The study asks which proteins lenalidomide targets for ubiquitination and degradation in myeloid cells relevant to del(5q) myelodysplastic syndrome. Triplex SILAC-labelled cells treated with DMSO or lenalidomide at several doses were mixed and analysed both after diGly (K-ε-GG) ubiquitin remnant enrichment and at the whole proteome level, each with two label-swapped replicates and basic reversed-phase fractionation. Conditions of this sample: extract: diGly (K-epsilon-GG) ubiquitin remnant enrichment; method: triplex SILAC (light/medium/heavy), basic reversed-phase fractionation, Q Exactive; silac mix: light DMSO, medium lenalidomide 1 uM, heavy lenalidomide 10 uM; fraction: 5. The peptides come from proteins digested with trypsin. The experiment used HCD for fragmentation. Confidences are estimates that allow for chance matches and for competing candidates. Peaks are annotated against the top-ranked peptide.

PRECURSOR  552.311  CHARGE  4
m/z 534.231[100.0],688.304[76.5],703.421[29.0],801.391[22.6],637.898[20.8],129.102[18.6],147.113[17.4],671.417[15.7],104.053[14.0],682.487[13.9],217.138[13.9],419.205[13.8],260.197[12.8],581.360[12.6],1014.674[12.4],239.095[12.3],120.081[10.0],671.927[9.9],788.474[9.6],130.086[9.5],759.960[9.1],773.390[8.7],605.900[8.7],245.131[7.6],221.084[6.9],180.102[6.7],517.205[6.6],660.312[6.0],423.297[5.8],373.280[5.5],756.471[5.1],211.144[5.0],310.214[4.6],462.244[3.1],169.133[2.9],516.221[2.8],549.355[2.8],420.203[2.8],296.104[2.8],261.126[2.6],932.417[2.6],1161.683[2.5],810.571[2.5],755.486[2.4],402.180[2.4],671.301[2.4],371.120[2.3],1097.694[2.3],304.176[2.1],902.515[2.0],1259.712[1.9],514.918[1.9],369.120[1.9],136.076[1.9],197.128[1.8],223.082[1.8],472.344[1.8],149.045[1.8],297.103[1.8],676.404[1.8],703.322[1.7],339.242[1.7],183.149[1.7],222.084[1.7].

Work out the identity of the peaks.
147.113  y1 +K
260.197  y2 +L
373.280  y3 +L
472.344  y4 +V
682.487  y6 +PL
810.571  y7 +K
1014.674  y9 +GF
581.360  y10^2+ +M[Oxidation]
637.898  y11^2+ +L
703.421  y12^2+ +M
759.960  y13^2+ +L
788.474  y14^2+ +G
304.176  b2 +RF
419.205  b3 +D
534.231  b4 +D
688.304  b6 +PG
801.391  b7 +L
932.417  b8 +M
129.102  y1-H2O
130.086  y1-NH3
549.355  y10-CH4SO^2+
605.900  y11-CH4SO^2+
671.417  y12-CH4SO^2+
756.471  y14-CH4SO^2+
402.180  b3-NH3
516.221  b4-H2O
517.205  b4-NH3
660.312  a6
773.390  a7
183.149  int(PL-CO)
211.144  int(PL)
217.138  int(LM-CO)
245.131  int(LM)
261.126  int(LM[Oxidation])
310.214  int(PLV)
339.242  int(KPL)
423.297  int(PLVL)
104.053  immonium M
120.081  immonium F

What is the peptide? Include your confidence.
1. RFDDPGLMLM[Oxidation]GFKPLVLLK (very strong, 99%)